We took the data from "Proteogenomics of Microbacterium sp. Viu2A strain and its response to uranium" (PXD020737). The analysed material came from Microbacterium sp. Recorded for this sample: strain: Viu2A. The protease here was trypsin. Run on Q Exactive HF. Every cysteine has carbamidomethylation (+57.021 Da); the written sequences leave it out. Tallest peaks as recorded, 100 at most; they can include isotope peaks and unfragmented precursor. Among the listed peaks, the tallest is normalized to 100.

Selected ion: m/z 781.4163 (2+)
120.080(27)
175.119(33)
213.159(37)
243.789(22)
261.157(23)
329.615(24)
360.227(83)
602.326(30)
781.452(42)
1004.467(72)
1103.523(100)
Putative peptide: VLFVVTDADIGGAER
Probability correct: 90%
Could also be: -
Modified residues: none; Elemental formula: C69H112N18O23; Intensity explained: 82%; Bonds covered: 6 of 14; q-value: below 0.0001; Residues whose order the peaks leave open: V1-L2, T6-D9, I10-E14
Peak labels: y11 at 1103.52, b3 at 360.23, y10 at 1004.47, b2 at 213.16, y1 at 175.12, y6 at 602.33, F immonium at 120.08, int LF at 261.16